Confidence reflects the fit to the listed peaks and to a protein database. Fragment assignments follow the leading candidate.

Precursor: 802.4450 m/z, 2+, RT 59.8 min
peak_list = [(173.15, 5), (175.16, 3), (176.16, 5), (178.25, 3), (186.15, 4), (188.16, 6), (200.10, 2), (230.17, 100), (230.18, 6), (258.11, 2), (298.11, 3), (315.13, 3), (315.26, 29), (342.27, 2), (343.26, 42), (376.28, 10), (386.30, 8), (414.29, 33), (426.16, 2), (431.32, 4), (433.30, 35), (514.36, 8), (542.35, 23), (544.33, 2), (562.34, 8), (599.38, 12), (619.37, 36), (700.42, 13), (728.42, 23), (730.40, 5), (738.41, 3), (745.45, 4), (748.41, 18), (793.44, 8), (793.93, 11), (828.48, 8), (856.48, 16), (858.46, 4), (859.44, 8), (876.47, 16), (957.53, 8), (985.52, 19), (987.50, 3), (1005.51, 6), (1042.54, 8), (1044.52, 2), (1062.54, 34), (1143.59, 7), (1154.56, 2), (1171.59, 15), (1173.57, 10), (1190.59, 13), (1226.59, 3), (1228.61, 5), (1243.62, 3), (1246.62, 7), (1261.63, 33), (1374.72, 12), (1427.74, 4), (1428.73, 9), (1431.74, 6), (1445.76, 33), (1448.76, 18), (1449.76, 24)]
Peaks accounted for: 376.28 (y1 +K[TMT6plex]), 433.30 (y2 +G), 562.34 (y3 +E), 619.37 (y4 +G), 748.41 (y5 +E), 876.47 (y6 +Q), 1005.51 (y7 +E), 1062.54 (y8 +G), 1190.59 (y9 +Q), 1261.63 (y10 +A), 343.26 (b1 +[TMT6plex]-L), 414.29 (b2 +A), 542.35 (b3 +Q), 599.38 (b4 +G), 728.42 (b5 +E), 856.48 (b6 +Q), 985.52 (b7 +E), 1042.54 (b8 +G), 1171.59 (b9 +E), 1228.61 (b10 +G), 544.33 (y3-H2O), 730.40 (y5-H2O), 858.46 (y6-H2O), 859.44 (y6-NH3), 987.50 (y7-H2O), 1044.52 (y8-H2O), 1173.57 (y9-NH3), 1243.62 (y10-H2O), 1154.56 (b9-NH3), 315.26 (a1), 386.30 (a2), 514.36 (a3), 700.42 (a5), 828.48 (a6), 957.53 (a7), 1143.59 (a9), 793.44 (precursor-H2O^2+), 793.93 (precursor-NH3^2+), 200.10 (int(AQ)), 258.11 (int(EQ)), 315.13 (int(QGE)), 230.17 (whole tag)
Potential peptides: {"[TMT6plex]-LAQGEQEGEGK[TMT6plex]": 0.99}
Mods: a TMT 6/10/11-plex tag on the N-terminus and a TMT 6/10/11-plex tag on K11
Elemental formula: C62[13C]8H116N16[15N]2O24
Mass error: +8.4 ppm
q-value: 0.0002
Protein match: Histidine--tRNA ligase (hisS, B8FQR7)
Taxon: Desulfitobacterium hafniense

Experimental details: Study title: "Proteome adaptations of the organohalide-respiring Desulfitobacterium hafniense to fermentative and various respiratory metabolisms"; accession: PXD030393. Organism of origin: Desulfitobacterium hafniense DCB-2. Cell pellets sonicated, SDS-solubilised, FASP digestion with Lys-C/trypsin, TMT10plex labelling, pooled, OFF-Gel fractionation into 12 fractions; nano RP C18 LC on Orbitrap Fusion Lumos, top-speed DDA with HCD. Conditions of this sample: strain: DCB-2; material: cells; extract: OFF-Gel peptide fraction; fraction: 01. The sample was digested using trypsin. Acquisition details: instrument Orbitrap Fusion Lumos, fragmentation HCD.